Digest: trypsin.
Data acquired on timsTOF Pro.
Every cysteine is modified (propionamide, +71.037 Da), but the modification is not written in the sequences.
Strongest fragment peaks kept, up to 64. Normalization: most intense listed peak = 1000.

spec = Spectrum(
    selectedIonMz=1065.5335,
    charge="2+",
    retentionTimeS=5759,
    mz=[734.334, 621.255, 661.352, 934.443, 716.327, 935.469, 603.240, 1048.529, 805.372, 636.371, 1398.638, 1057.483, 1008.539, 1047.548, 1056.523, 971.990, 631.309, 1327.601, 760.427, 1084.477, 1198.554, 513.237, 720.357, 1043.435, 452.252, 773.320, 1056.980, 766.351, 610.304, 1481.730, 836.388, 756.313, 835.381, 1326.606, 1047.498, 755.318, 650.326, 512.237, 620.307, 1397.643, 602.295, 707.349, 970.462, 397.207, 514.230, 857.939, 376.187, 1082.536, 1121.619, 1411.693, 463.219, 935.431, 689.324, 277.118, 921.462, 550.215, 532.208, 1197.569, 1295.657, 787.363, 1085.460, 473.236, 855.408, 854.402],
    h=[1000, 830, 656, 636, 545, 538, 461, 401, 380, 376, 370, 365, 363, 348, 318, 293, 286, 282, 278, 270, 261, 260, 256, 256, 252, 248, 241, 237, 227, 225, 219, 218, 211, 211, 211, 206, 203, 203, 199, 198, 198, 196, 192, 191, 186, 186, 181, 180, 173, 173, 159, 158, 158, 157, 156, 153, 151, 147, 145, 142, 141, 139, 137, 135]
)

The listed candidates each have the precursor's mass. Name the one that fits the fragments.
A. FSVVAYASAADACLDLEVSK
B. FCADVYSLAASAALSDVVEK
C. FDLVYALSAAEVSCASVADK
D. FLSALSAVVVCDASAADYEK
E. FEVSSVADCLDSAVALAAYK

E.

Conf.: 0.99
Peak annotations: 452.252 y4, 636.371 y6, 1008.539 y10, 1121.619 y11, 1295.657 y12, 1481.730 y14, 277.118 b2, 376.187 b3, 463.219 b4, 720.357 b7, 835.381 b8, 631.309 b6-H2O, 1056.523 precursor-H2O++, 836.388 b8 13C
Likely co-fragmented peptide: TAFDDAIAELDTLNEDSYK, charge 2, m/z 1065.99; its peaks: 397.207 y3, 512.237 y4, 550.215 b5, 621.255 b6, 734.334 b7, 755.318 y6, 805.372 b8, 1047.498 b10, 1084.477 y9, 1197.569 y10, 1326.606 y11, 1397.643 y12